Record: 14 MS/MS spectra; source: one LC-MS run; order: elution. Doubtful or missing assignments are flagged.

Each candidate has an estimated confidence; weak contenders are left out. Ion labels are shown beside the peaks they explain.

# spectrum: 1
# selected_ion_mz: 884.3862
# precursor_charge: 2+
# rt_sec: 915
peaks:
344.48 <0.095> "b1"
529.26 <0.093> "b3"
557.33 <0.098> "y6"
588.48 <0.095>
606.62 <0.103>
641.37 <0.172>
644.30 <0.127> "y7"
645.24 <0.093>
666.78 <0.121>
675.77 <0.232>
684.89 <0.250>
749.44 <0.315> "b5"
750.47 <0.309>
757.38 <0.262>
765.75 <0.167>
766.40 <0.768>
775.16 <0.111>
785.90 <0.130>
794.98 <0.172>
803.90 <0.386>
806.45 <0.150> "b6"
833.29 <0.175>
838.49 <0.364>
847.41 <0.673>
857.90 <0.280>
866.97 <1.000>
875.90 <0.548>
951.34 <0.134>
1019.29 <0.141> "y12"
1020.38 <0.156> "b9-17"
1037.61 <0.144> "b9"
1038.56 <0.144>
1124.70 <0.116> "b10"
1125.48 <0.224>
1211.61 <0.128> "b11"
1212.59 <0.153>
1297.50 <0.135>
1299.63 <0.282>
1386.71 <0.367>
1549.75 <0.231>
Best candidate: (tmt)-NQGGYGGSSSSSSYGSG
Reliability: fairly confident

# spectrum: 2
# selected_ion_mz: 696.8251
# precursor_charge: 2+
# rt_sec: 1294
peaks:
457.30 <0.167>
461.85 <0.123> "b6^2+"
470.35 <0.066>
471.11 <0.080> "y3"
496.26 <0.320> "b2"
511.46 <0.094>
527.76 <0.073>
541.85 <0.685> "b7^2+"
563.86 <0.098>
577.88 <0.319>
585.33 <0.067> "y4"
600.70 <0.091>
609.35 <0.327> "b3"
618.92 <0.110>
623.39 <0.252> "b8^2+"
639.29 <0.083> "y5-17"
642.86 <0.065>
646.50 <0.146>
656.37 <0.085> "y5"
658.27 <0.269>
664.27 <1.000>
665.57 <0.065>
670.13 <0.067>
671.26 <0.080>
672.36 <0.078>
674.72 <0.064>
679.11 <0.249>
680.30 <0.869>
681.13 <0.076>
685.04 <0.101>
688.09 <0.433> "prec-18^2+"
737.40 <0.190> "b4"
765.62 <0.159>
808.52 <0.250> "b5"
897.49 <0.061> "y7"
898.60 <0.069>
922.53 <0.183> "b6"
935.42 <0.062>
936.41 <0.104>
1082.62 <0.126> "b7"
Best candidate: (tmt)-HELQANC(cam)YE
Reliability: confident

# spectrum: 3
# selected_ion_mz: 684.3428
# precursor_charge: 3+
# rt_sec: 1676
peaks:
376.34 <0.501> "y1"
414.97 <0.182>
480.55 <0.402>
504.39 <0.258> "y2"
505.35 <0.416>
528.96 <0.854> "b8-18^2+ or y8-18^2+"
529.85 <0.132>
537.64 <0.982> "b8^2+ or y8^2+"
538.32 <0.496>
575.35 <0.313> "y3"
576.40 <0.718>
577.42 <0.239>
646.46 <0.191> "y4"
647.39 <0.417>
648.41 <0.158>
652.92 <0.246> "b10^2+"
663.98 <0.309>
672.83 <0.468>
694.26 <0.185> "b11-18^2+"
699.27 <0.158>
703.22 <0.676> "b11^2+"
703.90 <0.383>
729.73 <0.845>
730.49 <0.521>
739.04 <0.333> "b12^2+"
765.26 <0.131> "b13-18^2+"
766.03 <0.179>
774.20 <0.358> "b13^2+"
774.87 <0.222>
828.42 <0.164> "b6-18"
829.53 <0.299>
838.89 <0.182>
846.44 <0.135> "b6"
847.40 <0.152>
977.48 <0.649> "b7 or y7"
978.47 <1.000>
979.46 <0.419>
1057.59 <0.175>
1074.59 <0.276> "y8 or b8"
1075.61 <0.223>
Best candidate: (tmt)-NTDQASMPDN(deam)TAAQK(tmt)
Reliability: tentative
Also possible: (tmt)-N(deam)TDQASMPDNTAAQK(tmt) (doubtful); (tmt)-NTDQASMPDNTAAQ(deam)K(tmt) (doubtful); (tmt)-NTDQ(deam)ASMPDNTAAQK(tmt) (doubtful)
The site of the modification is ambiguous.

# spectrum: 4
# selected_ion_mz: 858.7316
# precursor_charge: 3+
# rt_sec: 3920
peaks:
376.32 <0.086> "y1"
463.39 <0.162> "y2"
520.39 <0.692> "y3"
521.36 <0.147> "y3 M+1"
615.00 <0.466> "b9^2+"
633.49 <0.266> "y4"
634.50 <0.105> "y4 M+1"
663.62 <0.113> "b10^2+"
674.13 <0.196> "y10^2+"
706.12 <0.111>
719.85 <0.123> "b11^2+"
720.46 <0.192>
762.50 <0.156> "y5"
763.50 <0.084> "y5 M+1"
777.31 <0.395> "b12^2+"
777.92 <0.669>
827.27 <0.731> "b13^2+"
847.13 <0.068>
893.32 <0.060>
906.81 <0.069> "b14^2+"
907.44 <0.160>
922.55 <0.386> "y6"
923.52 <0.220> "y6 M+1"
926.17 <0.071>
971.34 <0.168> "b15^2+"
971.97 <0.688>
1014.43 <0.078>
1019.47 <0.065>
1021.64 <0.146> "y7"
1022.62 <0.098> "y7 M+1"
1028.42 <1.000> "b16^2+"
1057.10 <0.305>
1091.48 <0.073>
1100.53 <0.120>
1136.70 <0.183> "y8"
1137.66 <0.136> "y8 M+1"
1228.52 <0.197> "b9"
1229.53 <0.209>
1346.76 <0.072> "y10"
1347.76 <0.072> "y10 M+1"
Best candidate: (tmt)-HTGC(cam)C(cam)GD(-h2o)NDPIDVC(cam)EIGSK(tmt)
Reliability: tentative
Also possible: (tmt)-HTGC(cam)C(cam)GDND(-h2o)PIDVC(cam)EIGSK(tmt) (tentative); (tmt)-HT(-h2o)GC(cam)C(cam)GDNDPIDVC(cam)EIGSK(tmt) (doubtful)
The site of the modification is ambiguous.

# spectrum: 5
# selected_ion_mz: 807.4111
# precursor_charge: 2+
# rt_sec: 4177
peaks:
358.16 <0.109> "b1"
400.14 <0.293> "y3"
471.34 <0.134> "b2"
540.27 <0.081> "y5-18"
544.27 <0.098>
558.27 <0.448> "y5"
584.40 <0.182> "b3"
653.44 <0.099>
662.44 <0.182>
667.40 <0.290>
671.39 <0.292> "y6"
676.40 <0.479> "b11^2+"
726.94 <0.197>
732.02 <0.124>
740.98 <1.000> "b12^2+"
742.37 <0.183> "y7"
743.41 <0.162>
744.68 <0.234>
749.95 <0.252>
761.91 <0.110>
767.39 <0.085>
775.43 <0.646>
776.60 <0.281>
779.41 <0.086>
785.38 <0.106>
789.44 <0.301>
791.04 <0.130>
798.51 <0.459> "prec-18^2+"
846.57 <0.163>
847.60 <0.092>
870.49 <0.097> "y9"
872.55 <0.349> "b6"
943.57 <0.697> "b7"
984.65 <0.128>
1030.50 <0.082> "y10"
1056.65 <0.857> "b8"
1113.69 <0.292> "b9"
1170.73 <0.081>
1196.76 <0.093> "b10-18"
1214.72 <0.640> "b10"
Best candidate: (tmt)-QLLC(cam)GAAIGTHED
Reliability: confident

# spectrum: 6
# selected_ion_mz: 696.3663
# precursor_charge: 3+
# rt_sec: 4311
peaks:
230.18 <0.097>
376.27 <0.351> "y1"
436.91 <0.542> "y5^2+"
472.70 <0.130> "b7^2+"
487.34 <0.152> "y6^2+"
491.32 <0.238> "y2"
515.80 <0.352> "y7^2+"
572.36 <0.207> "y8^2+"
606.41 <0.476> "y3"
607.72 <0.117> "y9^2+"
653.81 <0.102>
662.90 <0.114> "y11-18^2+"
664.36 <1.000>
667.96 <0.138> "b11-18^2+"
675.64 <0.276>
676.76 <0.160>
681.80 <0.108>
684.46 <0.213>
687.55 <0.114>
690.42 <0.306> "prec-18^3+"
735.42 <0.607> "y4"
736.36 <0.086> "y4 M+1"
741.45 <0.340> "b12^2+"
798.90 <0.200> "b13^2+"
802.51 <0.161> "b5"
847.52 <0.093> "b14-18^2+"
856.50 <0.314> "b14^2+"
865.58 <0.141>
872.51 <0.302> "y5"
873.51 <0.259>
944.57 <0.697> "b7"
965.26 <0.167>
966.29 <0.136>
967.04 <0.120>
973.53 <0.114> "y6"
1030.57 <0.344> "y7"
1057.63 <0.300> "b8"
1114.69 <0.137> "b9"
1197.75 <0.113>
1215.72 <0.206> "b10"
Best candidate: (tmt)-Q(deam)LLC(cam)GAAIGTHEDDK(tmt)
Reliability: fairly confident

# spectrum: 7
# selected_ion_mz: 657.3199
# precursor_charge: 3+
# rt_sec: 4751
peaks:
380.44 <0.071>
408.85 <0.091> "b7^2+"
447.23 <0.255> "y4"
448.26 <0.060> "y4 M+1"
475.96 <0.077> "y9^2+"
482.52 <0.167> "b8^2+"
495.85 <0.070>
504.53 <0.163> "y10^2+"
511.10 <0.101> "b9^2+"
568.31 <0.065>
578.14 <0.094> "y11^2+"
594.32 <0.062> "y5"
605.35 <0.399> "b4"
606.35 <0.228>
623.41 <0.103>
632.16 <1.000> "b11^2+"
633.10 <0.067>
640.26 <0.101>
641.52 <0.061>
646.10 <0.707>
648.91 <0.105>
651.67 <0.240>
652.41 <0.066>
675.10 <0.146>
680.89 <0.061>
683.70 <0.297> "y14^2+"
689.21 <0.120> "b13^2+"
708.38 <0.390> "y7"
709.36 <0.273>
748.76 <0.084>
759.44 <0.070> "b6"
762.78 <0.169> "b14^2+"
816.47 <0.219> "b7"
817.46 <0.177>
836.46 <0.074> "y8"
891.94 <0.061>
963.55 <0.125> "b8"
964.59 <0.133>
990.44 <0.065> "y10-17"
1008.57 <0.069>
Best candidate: (tmt)-FGGNPGGFGNQGGFGNSR(me)
Reliability: fairly confident

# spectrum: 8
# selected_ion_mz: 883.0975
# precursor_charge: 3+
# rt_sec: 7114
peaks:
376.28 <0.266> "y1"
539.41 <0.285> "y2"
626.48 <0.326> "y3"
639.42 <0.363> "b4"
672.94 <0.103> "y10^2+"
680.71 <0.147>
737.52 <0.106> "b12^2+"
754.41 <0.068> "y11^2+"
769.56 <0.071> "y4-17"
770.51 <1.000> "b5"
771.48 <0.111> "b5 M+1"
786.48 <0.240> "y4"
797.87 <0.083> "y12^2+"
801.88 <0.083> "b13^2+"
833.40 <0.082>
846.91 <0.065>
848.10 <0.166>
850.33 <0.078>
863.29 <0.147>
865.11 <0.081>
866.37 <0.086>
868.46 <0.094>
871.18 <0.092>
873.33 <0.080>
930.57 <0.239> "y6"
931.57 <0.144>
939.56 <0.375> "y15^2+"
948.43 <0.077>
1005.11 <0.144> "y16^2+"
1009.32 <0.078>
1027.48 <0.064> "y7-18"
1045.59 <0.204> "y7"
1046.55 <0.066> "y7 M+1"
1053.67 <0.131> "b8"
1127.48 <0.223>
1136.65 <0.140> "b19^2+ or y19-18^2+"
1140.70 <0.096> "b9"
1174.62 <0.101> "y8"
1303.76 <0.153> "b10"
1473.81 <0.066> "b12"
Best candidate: (tmt)-QPAIMPGQ(deam)SYGLEDGSC(cam)SYK(tmt)
Reliability: fairly confident

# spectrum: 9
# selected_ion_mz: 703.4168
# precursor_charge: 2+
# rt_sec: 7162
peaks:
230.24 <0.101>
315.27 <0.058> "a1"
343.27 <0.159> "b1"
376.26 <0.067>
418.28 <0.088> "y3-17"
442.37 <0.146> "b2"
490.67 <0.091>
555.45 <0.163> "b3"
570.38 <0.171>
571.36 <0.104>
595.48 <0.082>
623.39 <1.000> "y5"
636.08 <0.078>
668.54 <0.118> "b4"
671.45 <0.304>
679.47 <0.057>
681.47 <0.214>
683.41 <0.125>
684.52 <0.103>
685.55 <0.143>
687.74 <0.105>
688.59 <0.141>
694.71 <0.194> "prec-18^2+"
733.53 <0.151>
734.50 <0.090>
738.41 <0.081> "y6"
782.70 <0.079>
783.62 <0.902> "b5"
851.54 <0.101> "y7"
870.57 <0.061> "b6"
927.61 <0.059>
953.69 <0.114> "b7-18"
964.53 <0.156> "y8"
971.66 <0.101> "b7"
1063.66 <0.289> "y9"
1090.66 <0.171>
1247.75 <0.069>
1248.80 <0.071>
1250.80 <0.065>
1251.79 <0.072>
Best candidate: (tmt)-IVLIDSTPYR
Reliability: confident

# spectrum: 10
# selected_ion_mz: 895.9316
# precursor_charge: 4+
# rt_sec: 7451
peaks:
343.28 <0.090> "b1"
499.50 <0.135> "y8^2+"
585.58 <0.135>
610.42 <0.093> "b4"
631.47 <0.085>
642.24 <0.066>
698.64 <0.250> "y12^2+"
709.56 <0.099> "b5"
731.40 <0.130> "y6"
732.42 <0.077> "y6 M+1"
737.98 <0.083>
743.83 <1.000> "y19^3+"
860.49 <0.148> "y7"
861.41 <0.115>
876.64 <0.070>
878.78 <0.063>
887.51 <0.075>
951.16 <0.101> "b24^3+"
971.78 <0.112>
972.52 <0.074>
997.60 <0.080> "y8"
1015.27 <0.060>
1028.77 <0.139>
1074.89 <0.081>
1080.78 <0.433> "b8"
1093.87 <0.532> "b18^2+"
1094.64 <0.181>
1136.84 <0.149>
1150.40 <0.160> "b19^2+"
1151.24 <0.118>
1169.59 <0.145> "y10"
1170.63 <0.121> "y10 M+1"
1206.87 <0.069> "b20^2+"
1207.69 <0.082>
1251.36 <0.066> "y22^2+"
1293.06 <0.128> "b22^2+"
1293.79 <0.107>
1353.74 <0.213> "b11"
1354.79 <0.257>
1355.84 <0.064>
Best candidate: (tmt)-LPVAVNEQTGN(deam)GERDEMDLLGDHEENLAER
Reliability: leaning

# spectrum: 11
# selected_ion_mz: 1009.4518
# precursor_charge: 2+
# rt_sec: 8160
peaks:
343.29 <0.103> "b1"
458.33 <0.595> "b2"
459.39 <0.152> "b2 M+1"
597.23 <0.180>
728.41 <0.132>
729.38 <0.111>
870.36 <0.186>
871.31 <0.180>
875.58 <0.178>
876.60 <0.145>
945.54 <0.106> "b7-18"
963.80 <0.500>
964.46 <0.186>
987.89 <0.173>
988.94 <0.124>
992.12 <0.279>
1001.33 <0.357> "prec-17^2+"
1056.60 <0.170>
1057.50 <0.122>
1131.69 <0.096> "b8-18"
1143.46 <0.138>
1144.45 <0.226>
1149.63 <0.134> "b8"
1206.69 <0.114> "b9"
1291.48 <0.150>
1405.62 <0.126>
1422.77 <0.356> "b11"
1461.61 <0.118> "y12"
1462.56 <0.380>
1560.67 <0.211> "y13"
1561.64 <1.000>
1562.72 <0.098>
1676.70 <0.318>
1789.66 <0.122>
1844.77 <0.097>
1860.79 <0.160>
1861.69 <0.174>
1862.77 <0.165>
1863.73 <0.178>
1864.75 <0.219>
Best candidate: (tmt)-LDVGN(deam)FSWGSEC(cam)C(cam)TR
Reliability: fairly confident

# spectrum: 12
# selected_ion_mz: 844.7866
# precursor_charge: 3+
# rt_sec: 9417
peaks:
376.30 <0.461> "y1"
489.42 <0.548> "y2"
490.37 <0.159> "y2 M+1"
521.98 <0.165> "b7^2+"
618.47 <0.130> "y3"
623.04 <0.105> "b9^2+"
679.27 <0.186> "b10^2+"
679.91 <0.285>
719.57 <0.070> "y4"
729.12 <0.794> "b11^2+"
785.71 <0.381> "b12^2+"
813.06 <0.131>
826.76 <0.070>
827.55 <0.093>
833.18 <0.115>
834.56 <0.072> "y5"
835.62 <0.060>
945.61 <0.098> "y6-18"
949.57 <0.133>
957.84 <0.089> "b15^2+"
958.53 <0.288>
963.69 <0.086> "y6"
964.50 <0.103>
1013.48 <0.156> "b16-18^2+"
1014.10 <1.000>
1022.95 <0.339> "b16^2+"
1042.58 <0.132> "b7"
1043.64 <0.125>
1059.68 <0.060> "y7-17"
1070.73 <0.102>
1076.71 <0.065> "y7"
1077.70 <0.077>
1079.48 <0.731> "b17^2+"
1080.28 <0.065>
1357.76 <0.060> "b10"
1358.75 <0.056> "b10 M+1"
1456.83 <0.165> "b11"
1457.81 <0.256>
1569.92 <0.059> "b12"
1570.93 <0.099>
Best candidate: (tmt)-VENQENVSN(deam)LVIEDTELK(tmt)
Reliability: tentative
Also possible: (tmt)-VEN(deam)QENVSNLVIEDTELK(tmt) (doubtful); (tmt)-VENQEN(deam)VSNLVIEDTELK(tmt) (doubtful); (tmt)-VENQ(deam)ENVSNLVIEDTELK(tmt) (doubtful)
The site of the modification is ambiguous.

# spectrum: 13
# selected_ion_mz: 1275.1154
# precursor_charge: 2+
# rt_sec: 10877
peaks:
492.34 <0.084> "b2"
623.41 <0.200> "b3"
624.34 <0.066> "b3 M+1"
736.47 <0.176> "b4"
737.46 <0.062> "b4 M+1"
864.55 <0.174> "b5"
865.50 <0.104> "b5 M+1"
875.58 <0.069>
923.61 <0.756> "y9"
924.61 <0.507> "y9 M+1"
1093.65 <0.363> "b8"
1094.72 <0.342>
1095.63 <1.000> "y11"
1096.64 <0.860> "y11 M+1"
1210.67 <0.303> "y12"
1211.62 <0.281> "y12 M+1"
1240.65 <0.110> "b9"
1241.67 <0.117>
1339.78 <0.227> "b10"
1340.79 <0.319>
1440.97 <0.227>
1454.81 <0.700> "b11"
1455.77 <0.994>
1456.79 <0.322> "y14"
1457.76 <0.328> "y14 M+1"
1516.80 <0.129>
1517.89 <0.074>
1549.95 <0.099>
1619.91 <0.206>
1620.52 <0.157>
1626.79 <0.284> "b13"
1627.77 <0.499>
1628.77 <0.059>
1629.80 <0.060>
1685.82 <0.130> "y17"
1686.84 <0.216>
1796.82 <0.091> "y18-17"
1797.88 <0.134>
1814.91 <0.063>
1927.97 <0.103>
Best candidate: (tmt)-DFMIQGGDFVN(deam)GDGTGVASIYR
Reliability: fairly confident

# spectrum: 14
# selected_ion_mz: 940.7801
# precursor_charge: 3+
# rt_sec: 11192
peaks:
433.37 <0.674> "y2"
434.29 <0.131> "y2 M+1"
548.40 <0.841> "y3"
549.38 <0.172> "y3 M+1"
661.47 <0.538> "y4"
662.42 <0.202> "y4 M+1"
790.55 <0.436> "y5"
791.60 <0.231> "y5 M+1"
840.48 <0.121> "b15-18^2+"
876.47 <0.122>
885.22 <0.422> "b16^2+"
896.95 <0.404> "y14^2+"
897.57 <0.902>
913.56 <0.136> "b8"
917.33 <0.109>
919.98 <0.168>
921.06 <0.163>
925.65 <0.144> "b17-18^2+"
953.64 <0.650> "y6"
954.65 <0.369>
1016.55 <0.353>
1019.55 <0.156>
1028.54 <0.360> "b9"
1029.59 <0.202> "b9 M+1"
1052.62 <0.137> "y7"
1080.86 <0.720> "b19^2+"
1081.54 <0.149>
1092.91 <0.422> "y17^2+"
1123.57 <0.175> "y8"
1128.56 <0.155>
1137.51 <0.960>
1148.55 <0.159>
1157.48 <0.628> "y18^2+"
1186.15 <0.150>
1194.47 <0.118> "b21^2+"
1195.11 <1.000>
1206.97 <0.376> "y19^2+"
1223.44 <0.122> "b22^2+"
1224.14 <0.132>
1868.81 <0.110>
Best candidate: GFGFVEFEDPRDADDAVYELDGK(tmt)
Reliability: confident

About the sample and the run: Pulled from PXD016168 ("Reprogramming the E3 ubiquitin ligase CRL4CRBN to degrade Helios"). The sample material stems from Homo sapiens. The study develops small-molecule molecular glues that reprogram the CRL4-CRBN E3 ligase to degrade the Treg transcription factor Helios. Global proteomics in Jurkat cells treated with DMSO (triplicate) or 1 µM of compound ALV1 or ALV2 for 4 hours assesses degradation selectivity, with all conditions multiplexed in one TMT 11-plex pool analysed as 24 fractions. The sample: run type: fraction series; strain: Jurkat; material: cells; health: T-cell acute lymphoblastic leukemia cell line; time: 4 hours; tmt channels: vehicle (DMSO) x3, ALV1 1 µM, ALV2 1 µM; fraction: 10. Proteins were cut into peptides with trypsin. Instrument used: Orbitrap Fusion Lumos. Fragmentation used: CID. Low-resolution MS/MS; allow 0.5 m/z on fragment masses.